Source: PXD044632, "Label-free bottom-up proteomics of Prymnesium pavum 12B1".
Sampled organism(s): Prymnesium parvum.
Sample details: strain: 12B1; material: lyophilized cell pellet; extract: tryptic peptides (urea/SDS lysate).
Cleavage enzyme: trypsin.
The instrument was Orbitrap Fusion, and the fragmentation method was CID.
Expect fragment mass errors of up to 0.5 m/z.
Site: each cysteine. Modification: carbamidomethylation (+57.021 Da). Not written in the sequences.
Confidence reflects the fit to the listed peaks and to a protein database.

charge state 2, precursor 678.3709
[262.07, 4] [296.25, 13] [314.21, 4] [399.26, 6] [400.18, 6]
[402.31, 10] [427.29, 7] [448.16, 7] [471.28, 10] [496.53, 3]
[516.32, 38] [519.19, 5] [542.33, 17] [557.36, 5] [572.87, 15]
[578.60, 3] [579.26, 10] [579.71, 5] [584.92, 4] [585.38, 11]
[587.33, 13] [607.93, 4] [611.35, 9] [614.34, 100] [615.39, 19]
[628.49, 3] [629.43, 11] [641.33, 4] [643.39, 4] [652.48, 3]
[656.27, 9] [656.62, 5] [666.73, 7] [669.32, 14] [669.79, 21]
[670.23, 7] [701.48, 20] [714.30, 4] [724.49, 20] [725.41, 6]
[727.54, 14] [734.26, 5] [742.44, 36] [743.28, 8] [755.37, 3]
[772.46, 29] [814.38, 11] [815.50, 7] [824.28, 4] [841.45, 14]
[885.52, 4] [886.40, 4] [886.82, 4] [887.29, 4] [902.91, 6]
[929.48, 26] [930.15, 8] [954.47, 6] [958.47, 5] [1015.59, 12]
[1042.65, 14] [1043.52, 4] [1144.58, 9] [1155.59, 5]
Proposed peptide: VTLLDSLPDPTGK
Probability correct: 99%
Molecular formula: C60H102N14O21 | Matched intensity: 50% | Protein: Amine oxidase domain-containing protein (AB1Y20_009483, A0AB34K0F5) | Species: Prymnesium parvum | Measured neutral mass: 1354.727 Da | Residues whose order the peaks leave open: V1-T2, P8-D9, P10-K13
Assignments:
ion	m/z
y4	402.31
y6 +PD	614.34
y7 +L	727.54
y8 +S	814.38
y9 +D	929.48
y10 +L	1042.65
y11 +L	1155.59
b3 +VTL	314.21
b4 +L	427.29
b5 +D	542.33
b6 +S	629.43
b7 +L	742.44
b9 +PD	954.47
b3-H2O	296.25
b6-H2O	611.35
b7-H2O	724.49
precursor-H2O 2+	669.32
y6 iso1	615.39
b7-H2O iso1	725.41
b7 iso1	743.28
y10 iso1	1043.52